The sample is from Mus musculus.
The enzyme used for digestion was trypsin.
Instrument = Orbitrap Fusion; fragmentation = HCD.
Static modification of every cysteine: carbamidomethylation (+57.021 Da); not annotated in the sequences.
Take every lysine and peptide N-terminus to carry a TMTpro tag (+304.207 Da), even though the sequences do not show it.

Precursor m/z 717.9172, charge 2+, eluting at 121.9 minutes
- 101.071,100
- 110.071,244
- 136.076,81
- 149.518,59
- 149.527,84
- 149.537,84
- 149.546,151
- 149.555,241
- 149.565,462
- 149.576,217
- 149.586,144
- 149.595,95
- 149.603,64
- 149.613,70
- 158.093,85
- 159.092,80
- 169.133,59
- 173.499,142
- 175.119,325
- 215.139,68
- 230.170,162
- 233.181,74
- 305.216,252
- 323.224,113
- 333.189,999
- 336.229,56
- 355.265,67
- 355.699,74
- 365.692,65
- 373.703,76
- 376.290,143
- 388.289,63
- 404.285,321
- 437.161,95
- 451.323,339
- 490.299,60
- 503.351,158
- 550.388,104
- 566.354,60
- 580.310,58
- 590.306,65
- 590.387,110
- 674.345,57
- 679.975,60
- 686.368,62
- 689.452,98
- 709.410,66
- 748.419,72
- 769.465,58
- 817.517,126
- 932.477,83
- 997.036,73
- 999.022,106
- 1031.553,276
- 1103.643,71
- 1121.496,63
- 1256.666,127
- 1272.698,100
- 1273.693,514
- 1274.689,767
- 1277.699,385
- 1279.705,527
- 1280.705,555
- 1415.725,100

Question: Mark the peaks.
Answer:
y1 +R 175.119
y3 +GT 333.189
y9 932.477
y10 +V 1031.553
b1 +V 404.285
b2 +V 503.351
b3 +S 590.387
b4 +V 689.452
b5 +Q 817.517
y1-17 158.093
a1 376.290
p-17(2+) 709.410
immonium Q 101.071
whole tag 305.216

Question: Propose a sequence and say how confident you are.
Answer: VVSVQLGDGTR
Certainty: 99%

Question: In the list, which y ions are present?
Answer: y1, y3, y9 and y10.

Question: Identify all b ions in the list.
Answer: b1, b2, b3, b4 and b5.

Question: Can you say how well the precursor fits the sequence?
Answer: Expected m/z 717.9154; deviation +2.5 ppm.

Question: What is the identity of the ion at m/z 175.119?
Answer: m/z 175.119 represents y1, namely the last residue (R), charge 1+.